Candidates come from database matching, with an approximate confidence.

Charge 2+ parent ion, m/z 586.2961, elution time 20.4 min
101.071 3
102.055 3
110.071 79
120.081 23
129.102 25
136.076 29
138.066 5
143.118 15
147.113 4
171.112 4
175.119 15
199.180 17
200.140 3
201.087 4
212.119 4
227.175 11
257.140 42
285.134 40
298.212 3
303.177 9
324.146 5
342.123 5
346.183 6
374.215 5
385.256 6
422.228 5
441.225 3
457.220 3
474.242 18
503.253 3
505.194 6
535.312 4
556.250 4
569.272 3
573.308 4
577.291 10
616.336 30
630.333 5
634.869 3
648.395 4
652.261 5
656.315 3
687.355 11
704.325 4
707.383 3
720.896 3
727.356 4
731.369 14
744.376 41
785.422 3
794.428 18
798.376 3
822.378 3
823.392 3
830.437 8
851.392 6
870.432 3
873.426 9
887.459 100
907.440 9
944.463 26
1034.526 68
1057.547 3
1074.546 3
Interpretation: HFGVDLEQAR
Match confidence: 98%
Could also be: none close
Mods: none; Molecular formula: C51H78N16O16; Calculated mass: 1170.5782 Da; Cleavages seen: 8 of 9; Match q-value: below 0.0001; Source protein: ATPase AAA-2 domain protein (Amuc_0059, B2ULB6); Organism: Akkermansia muciniphila; Measured neutral mass: 1170.578 Da
Peaks accounted for: y1 (175.119) | y3 (374.215) | y4 (503.253) | y5 (616.336) | y6 (731.369) | y7 (830.437) | y8 (887.459) | y9 (1034.526) | b2 (285.134) | b4 (441.225) | b5 (556.250) | b7 (798.376) | y8-NH3 (870.432) | b3-H2O (324.146) | a2 (257.140) | precursor-H2O++ (577.291) | imm Q (101.071) | imm E (102.055) | imm H (110.071) | imm F (120.081)
Probably mixed in: AKPDEYFYGGGVQNGR (3+, m/z 586.61): b2 (200.140) | y3 (346.183) | y4 (474.242) | y5 (573.308) | y6 (630.333) | y7 (687.355) | b6 (704.325) | y8 (744.376) | b7 (851.392) | y9 (907.440)

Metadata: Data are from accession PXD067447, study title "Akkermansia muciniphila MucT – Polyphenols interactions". Organism: Akkermansia muciniphila ATCC BAA-835. The sample: strain: MucT (ATCC BAA-835); material: cells; medium: basal medium; treatment: vehicle control; time: 21 h. For digestion, trypsin was used. These are HCD spectra acquired on Orbitrap Exploris 480.